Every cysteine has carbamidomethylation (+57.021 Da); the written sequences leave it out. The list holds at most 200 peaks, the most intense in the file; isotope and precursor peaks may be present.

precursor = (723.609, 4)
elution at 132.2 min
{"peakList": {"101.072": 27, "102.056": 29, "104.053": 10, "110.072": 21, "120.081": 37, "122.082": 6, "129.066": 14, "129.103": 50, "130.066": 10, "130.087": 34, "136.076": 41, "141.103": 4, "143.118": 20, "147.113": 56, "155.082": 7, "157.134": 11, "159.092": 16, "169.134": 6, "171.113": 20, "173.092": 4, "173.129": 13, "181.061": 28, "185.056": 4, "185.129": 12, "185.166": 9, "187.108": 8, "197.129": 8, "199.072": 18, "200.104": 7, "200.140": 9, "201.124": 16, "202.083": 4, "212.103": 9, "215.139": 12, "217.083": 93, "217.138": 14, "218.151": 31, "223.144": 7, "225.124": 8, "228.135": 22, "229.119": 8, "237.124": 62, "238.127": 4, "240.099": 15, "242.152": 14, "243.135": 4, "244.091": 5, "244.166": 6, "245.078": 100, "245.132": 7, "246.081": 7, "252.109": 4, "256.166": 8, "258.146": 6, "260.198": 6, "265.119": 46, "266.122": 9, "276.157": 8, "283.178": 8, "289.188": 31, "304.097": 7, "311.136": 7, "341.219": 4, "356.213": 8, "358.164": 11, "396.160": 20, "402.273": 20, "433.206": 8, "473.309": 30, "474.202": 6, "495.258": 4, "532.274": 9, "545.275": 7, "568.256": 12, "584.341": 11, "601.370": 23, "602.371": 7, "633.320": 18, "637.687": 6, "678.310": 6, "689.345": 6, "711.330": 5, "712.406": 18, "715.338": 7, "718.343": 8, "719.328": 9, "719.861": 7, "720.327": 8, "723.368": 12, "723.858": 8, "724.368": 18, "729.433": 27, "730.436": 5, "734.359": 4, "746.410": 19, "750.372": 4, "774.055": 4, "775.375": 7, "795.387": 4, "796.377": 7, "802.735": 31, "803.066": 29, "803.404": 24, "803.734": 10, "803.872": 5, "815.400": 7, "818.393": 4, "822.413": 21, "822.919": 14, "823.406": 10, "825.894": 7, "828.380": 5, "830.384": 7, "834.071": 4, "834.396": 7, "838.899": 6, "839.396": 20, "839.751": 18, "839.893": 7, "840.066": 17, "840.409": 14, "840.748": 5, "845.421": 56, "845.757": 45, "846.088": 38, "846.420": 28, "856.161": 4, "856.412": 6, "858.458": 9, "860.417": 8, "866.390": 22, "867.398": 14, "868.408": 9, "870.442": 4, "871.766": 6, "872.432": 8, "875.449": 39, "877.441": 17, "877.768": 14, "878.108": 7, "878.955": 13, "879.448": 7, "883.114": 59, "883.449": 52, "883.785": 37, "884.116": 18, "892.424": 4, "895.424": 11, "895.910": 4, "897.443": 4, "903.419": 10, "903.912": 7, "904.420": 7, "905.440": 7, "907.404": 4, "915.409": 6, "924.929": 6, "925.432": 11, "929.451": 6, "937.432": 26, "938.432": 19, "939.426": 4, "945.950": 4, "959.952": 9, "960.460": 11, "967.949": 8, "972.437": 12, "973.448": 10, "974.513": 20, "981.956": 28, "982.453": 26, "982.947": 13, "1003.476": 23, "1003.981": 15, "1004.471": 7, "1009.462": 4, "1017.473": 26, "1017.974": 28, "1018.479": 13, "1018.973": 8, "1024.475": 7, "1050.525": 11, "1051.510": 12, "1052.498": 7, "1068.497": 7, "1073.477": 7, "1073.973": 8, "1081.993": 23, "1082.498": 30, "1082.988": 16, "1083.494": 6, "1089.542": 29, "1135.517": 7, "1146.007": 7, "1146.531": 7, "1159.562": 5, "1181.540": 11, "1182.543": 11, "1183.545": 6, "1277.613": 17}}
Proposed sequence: DELQSERNYLWREENAEQQALAAK
ID confidence: 0.99
Explained intensity: 52%
Fragment matches: 245.078 is b2+ | 217.083 is a2+ | 883.114 is y22+++ | 147.113 is y1+ | 845.421 is y21+++ | 883.449 is y22+++ 13C | 129.103 is y1-H2O+ | 845.757 is y21+++ 13C | 136.076 is immonium Y | 846.088 is y21+++ 13C2 | 883.785 is y22+++ 13C2 | 130.087 is y1-NH3+ | 802.735 is y20+++ | 289.188 is y3+ | 218.151 is y2+ | 1082.498 is b17++ 13C | 473.309 is y5+ | 803.066 is y20+++ 13C | 102.056 is immonium E | 846.420 is y21+++ 13C3 | 1017.974 is b16++ 13C | 981.956 is b15++ | 729.433 is y7+ | 101.072 is immonium Q | 982.453 is b15++ 13C | 1017.473 is b16++ | 803.404 is y20+++ 13C2 | 1081.993 is b17++ | 601.370 is y6+ | 822.413 is y14++ | 402.273 is y4+ | 712.406 is y7-NH3+ | 884.116 is y22+++ 13C3 | 159.092 is immonium W | 201.124 is y2-NH3+ | 242.152 is internal-LQ | 822.919 is y14++ 13C | 878.955 is y15++ | 1018.479 is b16++ 13C2 | 982.947 is b15++ 13C2 | 972.437 is b8+ | 185.129 is internal-AL | 568.256 is b9++ | 215.139 is internal-EL-CO | 358.164 is b3+ | 925.432 is b14++ 13C | 584.341 is y6-NH3+ | 157.134 is internal-AL-CO | 973.448 is b8+ 13C | 803.734 is y20+++ 13C3 | 200.140 is y2-H2O+ | 225.124 is internal-EL-H2O | 1073.973 is b17-NH3++ 13C | 860.417 is b13++ | 256.166 is internal-ALA | 1018.973 is b16++ 13C3 | 246.081 is b2+ 13C | 1073.477 is b17-NH3++ | 602.371 is y6+ 13C | 200.104 is internal-QA | 924.929 is b14++ | 244.091 is internal-EN | 730.436 is y7+ 13C | 243.135 is internal-EL | 870.442 is y15-NH3++

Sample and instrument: The material is from Homo sapiens. Sample details: method: Q Exactive, LC-MS/MS. The proteins had been digested by trypsin. Precursor fragmentation: HCD.